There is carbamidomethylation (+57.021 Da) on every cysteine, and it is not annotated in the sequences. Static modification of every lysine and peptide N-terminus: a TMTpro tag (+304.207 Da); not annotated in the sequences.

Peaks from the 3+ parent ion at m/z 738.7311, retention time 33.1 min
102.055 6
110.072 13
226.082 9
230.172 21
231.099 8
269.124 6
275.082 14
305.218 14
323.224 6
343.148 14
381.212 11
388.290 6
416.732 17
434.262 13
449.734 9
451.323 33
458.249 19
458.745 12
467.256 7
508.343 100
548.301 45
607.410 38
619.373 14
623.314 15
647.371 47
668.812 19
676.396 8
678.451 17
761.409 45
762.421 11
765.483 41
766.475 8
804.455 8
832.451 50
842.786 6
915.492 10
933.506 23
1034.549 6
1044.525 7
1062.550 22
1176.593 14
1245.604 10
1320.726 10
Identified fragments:
mz,ion
451.32,y1
508.34,y2
607.41,y3
678.45,y4
765.48,y5
434.26,b1
548.30,b2
647.37,b3
761.41,b4
832.45,b5
933.51,b6
1062.55,b7
1176.59,b8
915.49,b6-H2O
1044.53,b7-H2O
619.37,a3
804.46,a5
1034.55,a7
231.10,internal-TE
275.08,internal-NC
102.06,imm E
305.22,intact tag
Peptide: ENVNATENCISAVGK, 99%
Calculated monoisotopic mass: 2213.1607 Da
Bonds covered: 13 of 14
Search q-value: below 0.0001
Measured neutral mass: 2213.171 Da
Order taken from the database: C9-I10

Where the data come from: Taxonomy: Mus musculus. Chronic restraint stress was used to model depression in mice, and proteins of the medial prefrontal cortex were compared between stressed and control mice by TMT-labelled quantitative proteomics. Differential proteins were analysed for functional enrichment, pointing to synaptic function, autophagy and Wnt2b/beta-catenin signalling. Experimental condition: material: medial prefrontal cortex. Proteolytic enzyme: trypsin. Acquisition instrument: Orbitrap Fusion Lumos.